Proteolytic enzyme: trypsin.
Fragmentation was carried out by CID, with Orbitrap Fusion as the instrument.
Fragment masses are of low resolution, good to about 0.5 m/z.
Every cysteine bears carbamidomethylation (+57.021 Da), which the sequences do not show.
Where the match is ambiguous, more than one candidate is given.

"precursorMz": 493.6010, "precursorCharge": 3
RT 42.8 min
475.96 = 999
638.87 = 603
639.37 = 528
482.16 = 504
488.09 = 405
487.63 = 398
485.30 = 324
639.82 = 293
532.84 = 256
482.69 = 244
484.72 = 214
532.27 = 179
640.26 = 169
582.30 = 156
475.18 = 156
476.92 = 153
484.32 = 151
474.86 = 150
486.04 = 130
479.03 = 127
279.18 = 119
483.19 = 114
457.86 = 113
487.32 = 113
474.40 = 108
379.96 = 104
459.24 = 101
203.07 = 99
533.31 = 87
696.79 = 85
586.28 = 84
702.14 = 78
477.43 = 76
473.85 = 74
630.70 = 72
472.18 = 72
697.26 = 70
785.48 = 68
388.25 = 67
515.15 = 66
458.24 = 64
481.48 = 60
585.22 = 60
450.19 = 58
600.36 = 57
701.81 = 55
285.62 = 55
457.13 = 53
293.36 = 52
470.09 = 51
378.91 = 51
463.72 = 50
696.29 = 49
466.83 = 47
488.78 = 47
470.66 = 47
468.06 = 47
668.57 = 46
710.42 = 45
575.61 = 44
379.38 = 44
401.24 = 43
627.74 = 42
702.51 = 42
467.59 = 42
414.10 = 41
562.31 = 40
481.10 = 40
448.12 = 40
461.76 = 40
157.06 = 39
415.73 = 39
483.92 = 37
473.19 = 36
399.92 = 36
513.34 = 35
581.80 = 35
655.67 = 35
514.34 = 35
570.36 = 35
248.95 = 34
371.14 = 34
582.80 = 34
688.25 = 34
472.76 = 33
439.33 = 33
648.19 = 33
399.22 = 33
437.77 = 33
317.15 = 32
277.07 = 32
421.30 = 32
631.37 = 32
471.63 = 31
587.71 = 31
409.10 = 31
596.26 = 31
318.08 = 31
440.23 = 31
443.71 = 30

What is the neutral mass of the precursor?
Computed: 1477.781 Da. Method: (m/z − 1.00728) × 3.

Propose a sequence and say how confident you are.
SDNVVHIEPVLEK
Chance of being right: 0.95
Could also be: none

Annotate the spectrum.
203.07: b2, 317.15: b3, 482.69: y8^2, 487.32: b9-18^2 or a5, 487.63: p-18^3, 515.15: b5, 532.27: y9^2, 582.30: y10^2, 638.87: y11^2, 696.79: y12^2

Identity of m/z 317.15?
The ion b3 accounts for m/z 317.15: the first 3 residues (SDN), charge 1+.

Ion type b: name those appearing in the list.
b2, b3 and b5.

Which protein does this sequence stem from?
Peroxisomal ATPase PEX1 (PEX1, Q9FNP1), residues 519 to 531 (not unique: other genes encoding it, 3).

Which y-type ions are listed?
y8, y9, y10, y11 and y12.